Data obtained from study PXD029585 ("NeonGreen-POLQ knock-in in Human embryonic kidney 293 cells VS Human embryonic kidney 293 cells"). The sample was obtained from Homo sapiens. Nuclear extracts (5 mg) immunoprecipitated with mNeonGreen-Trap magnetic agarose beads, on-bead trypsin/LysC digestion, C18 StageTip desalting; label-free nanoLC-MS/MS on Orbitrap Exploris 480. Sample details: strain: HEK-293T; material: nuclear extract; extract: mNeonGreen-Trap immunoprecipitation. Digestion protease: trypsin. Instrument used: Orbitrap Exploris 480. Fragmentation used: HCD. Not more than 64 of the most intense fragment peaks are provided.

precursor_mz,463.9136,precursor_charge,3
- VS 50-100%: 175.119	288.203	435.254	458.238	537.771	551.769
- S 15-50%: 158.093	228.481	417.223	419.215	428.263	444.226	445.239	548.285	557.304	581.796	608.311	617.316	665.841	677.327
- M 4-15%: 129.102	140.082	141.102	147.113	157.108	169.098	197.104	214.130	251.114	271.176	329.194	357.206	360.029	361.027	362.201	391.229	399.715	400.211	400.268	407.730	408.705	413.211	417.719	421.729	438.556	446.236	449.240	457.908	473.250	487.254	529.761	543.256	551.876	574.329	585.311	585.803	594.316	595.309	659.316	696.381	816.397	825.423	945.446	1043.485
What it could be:
* RATVEREMELR - secure
Mods: none
Chemical formula: C56H100N20O19S
Calculated mass: 1388.7194 Da
Mass error: -0.3 ppm
Matched intensity: 57%
Bond coverage: 9 of 10
Neutral mass: 1388.719 Da
Fragment ions:
| m/z | ion |
|---|---|
| 175.12 | y1 |
| 288.20 | y2 |
| 548.29 | y4 |
| 677.33 | y5 |
| 581.80 | y9²⁺ |
| 617.32 | y10²⁺ |
| 329.19 | b3 |
| 428.26 | b4 |
| 557.30 | b5 |
| 357.21 | b6²⁺ |
| 421.73 | b7²⁺ |
| 551.77 | b9²⁺ |
| 608.31 | b10²⁺ |
| 157.11 | y1-H2O |
| 158.09 | y1-NH3 |
| 271.18 | y2-NH3 |
| 659.32 | y5-H2O |
| 816.40 | y6-NH3 |
| 408.71 | y6-NH3²⁺ |
| 945.45 | y7-NH3 |
| 696.38 | b6-NH3 |
| 825.42 | b7-NH3 |
| 413.21 | b7-NH3²⁺ |
| 543.26 | b9-NH3²⁺ |
| 400.27 | a4 |
| 457.91 | parent-H2O³⁺ |
| 458.24 | parent-NH3³⁺ |